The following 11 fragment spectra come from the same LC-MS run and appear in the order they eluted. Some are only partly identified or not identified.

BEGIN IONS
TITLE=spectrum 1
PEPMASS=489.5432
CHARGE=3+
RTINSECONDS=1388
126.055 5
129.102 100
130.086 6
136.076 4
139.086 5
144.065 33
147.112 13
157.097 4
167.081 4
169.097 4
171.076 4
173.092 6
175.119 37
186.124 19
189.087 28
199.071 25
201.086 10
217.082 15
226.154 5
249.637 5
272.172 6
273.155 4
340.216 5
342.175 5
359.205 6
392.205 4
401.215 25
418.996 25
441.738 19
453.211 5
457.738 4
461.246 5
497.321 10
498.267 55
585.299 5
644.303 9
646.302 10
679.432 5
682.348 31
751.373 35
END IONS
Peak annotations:
- y_1, 175.12
- int GK, 186.12
- a_2, 189.09
- b_2-H2O, 199.07
- b_2, 217.08
- y_4 2+, 249.64
- int SGK, 273.16
- y_3, 401.22
- y_4, 498.27
- y_5, 585.30
- y_6, 682.35
- y_7-H3PO4, 751.37
Likeliest peptide: DTESGKS[Phospho]PSPPER
Certainty: 95%
Alternative assignments: none
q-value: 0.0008; Organism: Mus musculus; Order taken from the database: D1-T2, E3-S7, P11-E12

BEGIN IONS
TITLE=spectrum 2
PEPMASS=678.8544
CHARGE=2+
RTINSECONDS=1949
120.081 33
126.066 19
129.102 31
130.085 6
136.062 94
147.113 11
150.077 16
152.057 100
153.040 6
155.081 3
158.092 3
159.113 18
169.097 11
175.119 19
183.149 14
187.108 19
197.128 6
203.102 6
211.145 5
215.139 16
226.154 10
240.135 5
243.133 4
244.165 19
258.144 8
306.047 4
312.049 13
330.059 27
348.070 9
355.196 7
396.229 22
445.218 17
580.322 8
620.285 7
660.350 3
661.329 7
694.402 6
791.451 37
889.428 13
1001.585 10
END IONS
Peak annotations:
- y_1-H2O, 129.10
- y_1-NH3, 130.09
- y_1, 147.11
- a_2, 159.11
- b_2-H2O, 169.10
- b_2, 187.11
- y_2-H2O, 226.15
- b_3-H2O, 240.14
- y_2, 244.17
- b_3, 258.14
- b_4, 355.20
- y_7-H3PO4 2+, 396.23
- y_7 2+, 445.22
- y_6-H3PO4, 694.40
- y_7-H3PO4, 791.45
- y_7, 889.43
- y_9-H3PO4, 1001.59
Likeliest peptide: SVAPLPPQRS[Phospho]PK
Certainty: 99%
Alternative assignments: none
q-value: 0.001; Organism: Mus musculus; Order taken from the database: S1-V2, P6-S10

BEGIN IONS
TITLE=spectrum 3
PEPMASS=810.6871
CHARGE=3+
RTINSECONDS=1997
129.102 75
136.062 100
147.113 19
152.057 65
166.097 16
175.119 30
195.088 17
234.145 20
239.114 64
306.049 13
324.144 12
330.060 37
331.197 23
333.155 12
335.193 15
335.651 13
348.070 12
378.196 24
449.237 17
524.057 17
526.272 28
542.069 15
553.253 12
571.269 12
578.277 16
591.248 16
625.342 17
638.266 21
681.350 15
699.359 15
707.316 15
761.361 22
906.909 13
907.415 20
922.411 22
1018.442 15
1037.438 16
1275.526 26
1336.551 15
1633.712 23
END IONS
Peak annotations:
- y_1-H2O, 129.10
- y_1, 147.11
- y_2, 234.15
- b_2, 239.11
- int FGQ, 333.16
- y_3, 335.19
- y_4, 449.24
- b_5-H2O, 553.25
- b_5, 571.27
- y_5, 578.28
- b_6-H2O, 681.35
- b_6, 699.36
- y_6, 707.32
- y_8, 922.41
- y_9, 1037.44
- y_12-H3PO4, 1336.55
- y_15-H3PO4, 1633.71
Likeliest peptide: HTFGQKPSLS[Phospho]TEDSQEENTSK
Certainty: 50%
Alternative assignments: HTFGQKPS[Phospho]LSTEDSQEENTSK [25%]; HTFGQKPSLST[Phospho]EDSQEENTSK [25%]
Same sequence; the site is what is uncertain.
Organism: Mus musculus

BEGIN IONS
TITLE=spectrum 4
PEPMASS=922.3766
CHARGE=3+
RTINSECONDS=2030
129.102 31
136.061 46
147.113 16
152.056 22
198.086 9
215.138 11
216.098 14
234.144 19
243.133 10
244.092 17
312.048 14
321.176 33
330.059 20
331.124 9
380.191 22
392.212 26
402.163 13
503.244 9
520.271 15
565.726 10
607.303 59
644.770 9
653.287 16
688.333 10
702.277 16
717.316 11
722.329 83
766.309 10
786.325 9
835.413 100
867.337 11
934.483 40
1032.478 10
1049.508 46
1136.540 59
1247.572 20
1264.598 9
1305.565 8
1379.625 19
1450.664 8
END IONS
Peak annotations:
- y_1-H2O, 129.10
- y_1, 147.11
- int QS-H2O, 198.09
- a_2, 215.14
- int QS, 216.10
- y_2, 234.14
- b_2, 243.13
- int DQ, 244.09
- y_3, 321.18
- int DQS, 331.12
- b_3, 380.19
- y_4, 392.21
- int SADQ, 402.16
- y_5-NH3, 503.24
- y_5, 520.27
- b_9-H3PO4 2+, 565.73
- y_6, 607.30
- b_12-H3PO4 2+, 702.28
- y_14-NH3 2+, 717.32
- y_7, 722.33
- b_13-H3PO4 2+, 766.31
- y_8, 835.41
- b_15-H3PO4 2+, 867.34
- y_9, 934.48
- y_10-NH3, 1032.48
- y_10, 1049.51
- y_11, 1136.54
- y_12-NH3, 1247.57
- y_12, 1264.60
- y_13, 1379.63
- y_14, 1450.66
Likeliest peptide: LEHS[Phospho]KES[Phospho]QESADQSDVIDSQASSK
Certainty: 90%
Alternative assignments: LEHS[Phospho]KESQES[Phospho]ADQSDVIDSQASSK [5%]
Same sequence; the site is what is uncertain.
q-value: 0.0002; Organism: Mus musculus; Order taken from the database: L1-E2, S4-S10

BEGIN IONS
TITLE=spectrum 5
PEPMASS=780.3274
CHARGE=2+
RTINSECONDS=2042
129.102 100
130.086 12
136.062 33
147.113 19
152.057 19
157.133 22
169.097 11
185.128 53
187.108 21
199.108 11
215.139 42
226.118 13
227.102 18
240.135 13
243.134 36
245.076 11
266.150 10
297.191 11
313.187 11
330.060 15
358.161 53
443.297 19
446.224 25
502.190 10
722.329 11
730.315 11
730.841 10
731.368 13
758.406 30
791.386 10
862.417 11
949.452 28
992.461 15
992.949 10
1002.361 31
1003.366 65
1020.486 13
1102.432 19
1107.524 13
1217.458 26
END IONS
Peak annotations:
- y_7, 791.39
- y_8, 862.42
- y_9, 949.45
- y_10, 1020.49
- y_11, 1107.52
Likeliest peptide: S[Phospho]SPTSASAC[Carbamidomethyl]GTQGLR
Certainty: 50%
Alternative assignments: SS[Phospho]PTSASAC[Carbamidomethyl]GTQGLR [35%]
Same sequence; the site is what is uncertain.
Organism: Mus musculus

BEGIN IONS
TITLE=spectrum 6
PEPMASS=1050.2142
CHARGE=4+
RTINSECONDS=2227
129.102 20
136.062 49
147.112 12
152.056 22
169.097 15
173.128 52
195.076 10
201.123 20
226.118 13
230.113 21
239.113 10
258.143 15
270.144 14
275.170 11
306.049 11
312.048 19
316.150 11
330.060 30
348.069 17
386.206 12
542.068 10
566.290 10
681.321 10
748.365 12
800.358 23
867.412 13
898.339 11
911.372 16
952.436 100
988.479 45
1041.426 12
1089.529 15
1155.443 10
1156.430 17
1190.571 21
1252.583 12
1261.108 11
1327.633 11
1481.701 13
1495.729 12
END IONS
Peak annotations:
- b_2, 230.11
- int PAT, 270.14
- y_14 2+, 748.37
- b_7-H3PO4, 800.36
- b_7, 898.34
- y_9, 988.48
- y_10, 1089.53
- y_11, 1190.57
- y_25-H3PO4 2+, 1261.11
- y_12, 1327.63
- b_13-H3PO4, 1481.70
- y_14, 1495.73
Likeliest peptide: TQS[Phospho]EESRPQSLQQPATSTTETPAS[Phospho]PAHTTPQTQNTSGR
Certainty: 15%
Alternative assignments: TQSEES[Phospho]RPQSLQQPATSTTETPAS[Phospho]PAHTTPQTQNTSGR [10%]; TQS[Phospho]EESRPQSLQQPATSTTET[Phospho]PASPAHTTPQTQNTSGR [5%]; TQSEES[Phospho]RPQSLQQPATSTTET[Phospho]PASPAHTTPQTQNTSGR [5%]
Same sequence; the site is what is uncertain.

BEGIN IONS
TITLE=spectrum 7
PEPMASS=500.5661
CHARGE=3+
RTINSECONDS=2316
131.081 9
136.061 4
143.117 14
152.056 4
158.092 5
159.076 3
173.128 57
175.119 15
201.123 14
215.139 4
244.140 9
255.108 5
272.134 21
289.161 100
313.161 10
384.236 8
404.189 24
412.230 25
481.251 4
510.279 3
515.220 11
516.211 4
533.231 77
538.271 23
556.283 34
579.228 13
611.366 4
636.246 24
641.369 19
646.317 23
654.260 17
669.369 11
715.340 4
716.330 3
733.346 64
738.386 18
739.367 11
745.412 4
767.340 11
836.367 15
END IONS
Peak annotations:
- y_1-NH3, 158.09
- int IS-CO, 173.13
- y_1, 175.12
- int IS, 201.12
- b_2, 244.14
- y_2-NH3, 272.13
- y_2, 289.16
- b_3-H3PO4, 313.16
- y_3, 404.19
- b_4-H3PO4, 412.23
- y_4-H2O, 515.22
- y_4, 533.23
- b_6-H3PO4, 556.28
- b_5-H2O, 579.23
- b_6-H2O, 636.25
- y_5, 646.32
- b_6, 654.26
- b_7-H3PO4, 669.37
- y_6-H2O, 715.34
- y_6, 733.35
- b_7, 767.34
- b_8-H2O, 836.37
Likeliest peptide: RSS[Phospho]VSGISLEDNR
Certainty: 90%
Alternative assignments: RS[Phospho]SVSGISLEDNR [5%]
Same sequence; the site is what is uncertain.
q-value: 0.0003; Organism: Mus musculus; Order taken from the database: R1-S2, S3-G6

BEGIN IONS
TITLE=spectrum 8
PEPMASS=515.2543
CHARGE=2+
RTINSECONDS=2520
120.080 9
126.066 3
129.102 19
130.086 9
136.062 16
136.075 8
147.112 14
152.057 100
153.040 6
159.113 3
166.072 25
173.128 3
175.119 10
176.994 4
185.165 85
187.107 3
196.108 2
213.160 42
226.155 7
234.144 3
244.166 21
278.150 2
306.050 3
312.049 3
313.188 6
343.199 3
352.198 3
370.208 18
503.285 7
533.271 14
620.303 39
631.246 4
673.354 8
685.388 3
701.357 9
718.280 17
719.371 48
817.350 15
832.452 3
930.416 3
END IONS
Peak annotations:
- y_1-H2O, 129.10
- y_1-NH3, 130.09
- imm(Y), 136.08
- y_1, 147.11
- int VS-CO, 159.11
- a_2, 185.17
- int VS, 187.11
- b_2, 213.16
- y_2-H2O, 226.16
- y_2, 244.17
- y_3-H3PO4, 313.19
- y_4-H3PO4, 370.21
- y_5-H3PO4, 533.27
- y_6-H3PO4, 620.30
- y_5, 631.25
- y_6, 718.28
- y_7-H3PO4, 719.37
- y_7, 817.35
- y_8-H3PO4, 832.45
Likeliest peptide: VLVSYGS[Phospho]PK
Certainty: 99%
Alternative assignments: none
Organism: Mus musculus; Order taken from the database: V1-L2, Y5-S7

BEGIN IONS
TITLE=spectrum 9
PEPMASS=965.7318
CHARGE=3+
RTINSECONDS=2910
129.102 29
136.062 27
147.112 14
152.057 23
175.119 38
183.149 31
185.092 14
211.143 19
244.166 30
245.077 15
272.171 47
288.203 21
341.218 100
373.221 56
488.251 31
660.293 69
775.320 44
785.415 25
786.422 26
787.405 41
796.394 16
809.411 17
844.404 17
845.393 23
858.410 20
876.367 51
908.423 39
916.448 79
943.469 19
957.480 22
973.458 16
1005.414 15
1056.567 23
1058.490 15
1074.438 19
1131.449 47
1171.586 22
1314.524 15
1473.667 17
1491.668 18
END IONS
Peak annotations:
- y_1, 175.12
- a_2, 183.15
- int PS, 185.09
- b_2, 211.14
- y_2, 272.17
- y_3, 373.22
- y_4, 488.25
- y_6, 660.29
- y_7, 775.32
- b_8, 858.41
- y_8, 876.37
- b_9, 957.48
- y_9, 1005.41
- b_10, 1056.57
- y_10-H3PO4, 1074.44
- y_11-H3PO4, 1131.45
- b_11, 1171.59
Likeliest peptide: LPSSTDKEVVDTLS[Phospho]NGS[Phospho]ETDGDDTPR
Certainty: 75%
Alternative assignments: LPSSTDKEVVDT[Phospho]LSNGS[Phospho]ETDGDDTPR [25%]
Same sequence; the site is what is uncertain.
Organism: Mus musculus

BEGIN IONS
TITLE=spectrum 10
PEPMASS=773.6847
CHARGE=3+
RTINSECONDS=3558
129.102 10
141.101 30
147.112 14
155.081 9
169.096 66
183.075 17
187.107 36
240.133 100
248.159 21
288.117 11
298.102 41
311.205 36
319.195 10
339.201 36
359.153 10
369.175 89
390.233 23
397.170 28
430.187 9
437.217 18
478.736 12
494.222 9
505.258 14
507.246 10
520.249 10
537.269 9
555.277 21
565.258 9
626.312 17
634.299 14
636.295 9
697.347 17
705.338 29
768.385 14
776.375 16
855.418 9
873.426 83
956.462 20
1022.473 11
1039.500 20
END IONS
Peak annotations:
- y_1-H2O, 129.10
- int PA-CO, 141.10
- y_1, 147.11
- a_2, 155.08
- int PA, 169.10
- b_2, 183.08
- y_4-NH3 2+, 187.11
- int PAA, 240.13
- y_2, 248.16
- int TDA, 288.12
- b_3, 298.10
- y_3, 319.20
- int VPAA, 339.20
- int TDAA, 359.15
- a_4, 369.18
- y_4, 390.23
- b_4, 397.17
- y_9 2+, 437.22
- y_10-H3PO4 2+, 478.74
- b_5, 494.22
- y_5, 505.26
- int PAAVTD, 555.28
- b_6, 565.26
- y_6, 634.30
- b_7, 636.30
- y_7, 705.34
- y_8, 776.38
- y_9-H2O, 855.42
- y_9, 873.43
- y_10-H3PO4, 956.46
- b_11, 1022.47
Likeliest peptide: [Gln->pyro-Glu]-QADVPAAVTDAAATT[Phospho]PAAEDAATK
Certainty: 98%
Alternative assignments: none
Organism: Mus musculus; Order taken from the database: Q1-A2, V8-A11, A12-T15

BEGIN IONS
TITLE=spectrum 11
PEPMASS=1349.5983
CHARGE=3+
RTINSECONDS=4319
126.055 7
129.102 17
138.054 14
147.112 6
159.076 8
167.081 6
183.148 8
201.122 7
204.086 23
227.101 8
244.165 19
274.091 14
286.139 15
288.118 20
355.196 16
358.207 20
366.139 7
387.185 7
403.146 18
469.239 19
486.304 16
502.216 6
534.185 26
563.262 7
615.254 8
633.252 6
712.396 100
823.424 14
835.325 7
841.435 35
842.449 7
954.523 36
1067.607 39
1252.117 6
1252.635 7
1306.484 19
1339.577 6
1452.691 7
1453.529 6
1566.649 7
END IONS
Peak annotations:
- y_1-H2O, 129.10
- y_1, 147.11
- int TG, 159.08
- int EP, 227.10
- y_2, 244.17
- int GEV, 286.14
- int TGE, 288.12
- int PEK, 355.20
- y_3, 358.21
- int TGEV, 387.19
- int DTGE, 403.15
- int PEKN, 469.24
- y_4, 486.30
- b_5, 534.19
- b_6, 633.25
- y_6, 712.40
- y_7-H2O, 823.42
- y_7, 841.44
- y_8, 954.52
- y_9, 1067.61
Likeliest peptide: MDTGEVSDIGS[Phospho]QGAPIVLS[Phospho]DSEEEEMIILEPEKNPK
Certainty: 25%
Alternative assignments: MDTGEVSDIGS[Phospho]QGAPIVLSDS[Phospho]EEEEMIILEPEKNPK [25%]; MDTGEVSDIGSQGAPIVLS[Phospho]DS[Phospho]EEEEMIILEPEKNPK [20%]; MDTGEVS[Phospho]DIGSQGAPIVLS[Phospho]DSEEEEMIILEPEKNPK [10%]
Same sequence; the site is what is uncertain.

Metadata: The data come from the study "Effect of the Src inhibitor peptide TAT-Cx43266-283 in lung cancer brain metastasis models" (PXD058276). Sample: Mus musculus. Experimental condition: extract: phosphopeptides (titanium dioxide enrichment). Peptides were generated by digestion with trypsin. Tandem mass spectra were obtained on Q Exactive.